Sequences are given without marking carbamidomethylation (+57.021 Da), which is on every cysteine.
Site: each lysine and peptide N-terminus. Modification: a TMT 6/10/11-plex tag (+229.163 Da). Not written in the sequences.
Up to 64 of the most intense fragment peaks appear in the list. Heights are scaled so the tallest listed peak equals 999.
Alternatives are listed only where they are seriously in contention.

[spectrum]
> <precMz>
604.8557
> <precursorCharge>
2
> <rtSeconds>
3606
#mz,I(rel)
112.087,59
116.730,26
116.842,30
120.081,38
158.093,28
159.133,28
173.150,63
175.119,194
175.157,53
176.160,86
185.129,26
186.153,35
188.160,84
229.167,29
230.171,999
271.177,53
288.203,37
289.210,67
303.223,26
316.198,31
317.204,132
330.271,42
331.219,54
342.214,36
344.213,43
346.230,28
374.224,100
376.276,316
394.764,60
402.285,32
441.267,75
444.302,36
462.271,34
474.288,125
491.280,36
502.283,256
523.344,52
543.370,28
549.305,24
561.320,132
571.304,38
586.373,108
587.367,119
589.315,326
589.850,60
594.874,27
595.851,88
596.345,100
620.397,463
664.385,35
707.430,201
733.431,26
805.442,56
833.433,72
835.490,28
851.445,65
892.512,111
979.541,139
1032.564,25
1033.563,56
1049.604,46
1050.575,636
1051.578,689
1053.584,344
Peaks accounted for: cleaved tag 230.171; y(3) 620.397; b(4) 589.315; y(1) 376.276; b(3) 502.283; y(4) 707.430; b(1) 317.204; a(4) 561.320; a(3) 474.288; y(6) 892.512; b(2) 374.224; p-NH3++ 596.345; p-H2O++ 595.851; b(6) 833.433; a(1) 289.210; a(6) 805.442; y(2) 523.344; imm. F 120.081; b(4)-H2O 571.304; a(2) 346.230; y(5) 835.490
Assignment: SGQSPFK
Match probability: 0.99
Formula: C49[13C]8H91N11[15N]2O15
Monoisotopic mass: 1207.6967 Da
Precursor mass error: +0.1 ppm
Bond coverage: 6 of 6
Precursor neutral mass: 1207.697 Da

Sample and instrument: Source organism: Synechococcus elongatus PCC 7942 = FACHB-805. The study asks how the circadian clock controls glycogen metabolism in the cyanobacterium Synechococcus elongatus PCC 7942, focusing on rhythmic condensation of glycogen synthase GlgA. Cells collected at dawn and dusk were separated into insoluble pellet and soluble supernatant fractions, and their proteomes were compared by TMT-labelled quantitative proteomics. Sample conditions: strain: PCC 7942; time: dusk; extract: soluble supernatant fraction. Proteolysis: trypsin. Precursors were fragmented using HCD; instrument: Orbitrap Fusion Lumos.